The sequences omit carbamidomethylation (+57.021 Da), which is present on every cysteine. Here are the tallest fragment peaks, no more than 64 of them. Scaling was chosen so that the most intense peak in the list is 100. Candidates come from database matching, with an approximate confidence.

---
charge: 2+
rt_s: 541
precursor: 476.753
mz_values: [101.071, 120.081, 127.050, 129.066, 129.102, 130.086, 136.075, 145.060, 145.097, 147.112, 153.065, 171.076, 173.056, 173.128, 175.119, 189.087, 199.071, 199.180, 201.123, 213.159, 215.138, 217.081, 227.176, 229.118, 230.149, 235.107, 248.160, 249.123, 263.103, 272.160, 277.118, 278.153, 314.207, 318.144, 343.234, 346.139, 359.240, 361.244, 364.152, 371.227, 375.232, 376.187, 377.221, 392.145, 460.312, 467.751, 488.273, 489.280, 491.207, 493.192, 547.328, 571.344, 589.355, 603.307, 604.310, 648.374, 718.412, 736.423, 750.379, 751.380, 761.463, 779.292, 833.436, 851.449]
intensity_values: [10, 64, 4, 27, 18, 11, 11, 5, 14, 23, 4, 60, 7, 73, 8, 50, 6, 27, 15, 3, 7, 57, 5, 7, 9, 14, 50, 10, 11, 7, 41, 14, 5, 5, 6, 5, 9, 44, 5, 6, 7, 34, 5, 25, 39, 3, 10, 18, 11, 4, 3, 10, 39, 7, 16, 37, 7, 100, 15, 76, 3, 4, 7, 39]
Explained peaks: 120.081 -> immonium F; 129.102 -> y1-H2O; 130.086 -> y1-NH3; 147.112 -> y1; 189.087 -> a2; 199.071 -> b2-H2O; 201.123 -> int EV-CO; 213.159 -> int VL; 215.138 -> int LT; 217.081 -> b2; 229.118 -> int EV; 230.149 -> y2-H2O; 235.107 -> int DF-CO; 248.160 -> y2; 249.123 -> int FE-CO; 263.103 -> int DF; 277.118 -> int FE; 314.207 -> int VLT; 343.234 -> y3-H2O; 346.139 -> b3-H2O; 361.244 -> y3; 364.152 -> b3; 376.187 -> int FEV; 392.145 -> int DFE; 460.312 -> y4; 467.751 -> precursor-H2O 2+; 493.192 -> b4; 571.344 -> y5-H2O; 589.355 -> y5; 718.412 -> y6-H2O; 736.423 -> y6; 833.436 -> y7-H2O; 851.449 -> y7
Candidate peptides:
1) TDFEVLTK - 99%
Calculated monoisotopic mass: 951.4913 Da; Explained intensity: 60%; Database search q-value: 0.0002; Measured neutral mass: 951.491 Da; Residues whose order the peaks leave open: none

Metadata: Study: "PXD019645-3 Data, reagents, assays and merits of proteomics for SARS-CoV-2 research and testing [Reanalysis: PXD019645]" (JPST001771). Conditions of this sample: material: cells. Proteins were proteolysed with trypsin. Source instrument: Orbitrap Fusion Lumos.